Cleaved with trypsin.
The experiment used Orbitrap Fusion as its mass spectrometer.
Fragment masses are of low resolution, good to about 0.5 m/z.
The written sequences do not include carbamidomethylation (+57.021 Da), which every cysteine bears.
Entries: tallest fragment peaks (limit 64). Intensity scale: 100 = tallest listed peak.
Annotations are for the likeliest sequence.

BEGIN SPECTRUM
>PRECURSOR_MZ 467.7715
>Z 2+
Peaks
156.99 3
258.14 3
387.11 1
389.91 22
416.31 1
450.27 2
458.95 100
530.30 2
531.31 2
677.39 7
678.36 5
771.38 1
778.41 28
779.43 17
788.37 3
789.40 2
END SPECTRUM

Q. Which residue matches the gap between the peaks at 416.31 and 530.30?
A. It works out to 113.99, which fits asparagine (N) (residue mass 114.04).

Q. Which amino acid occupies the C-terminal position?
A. Lysine (K)

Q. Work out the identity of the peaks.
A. 416.31 [y4], 530.30 [y5 +N], 677.39 [y6 +F], 778.41 [y7 +T], 389.91 [y7++], 156.99 [b2 +GV], 258.14 [b3 +T], 788.37 [b8], 387.11 [b4-H2O], 771.38 [b8-NH3], 458.95 [parent-H2O++], 779.43 [y7 isotope], 789.40 [b8 isotope]

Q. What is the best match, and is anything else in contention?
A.
#1 GVTFNGLVK [0.99]

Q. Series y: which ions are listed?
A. y4, y5, y6 and y7.

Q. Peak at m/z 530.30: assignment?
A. m/z 530.30 is labelled y5, which refers to the last 5 residues (NGLVK), charge 1+.

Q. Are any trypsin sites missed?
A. No.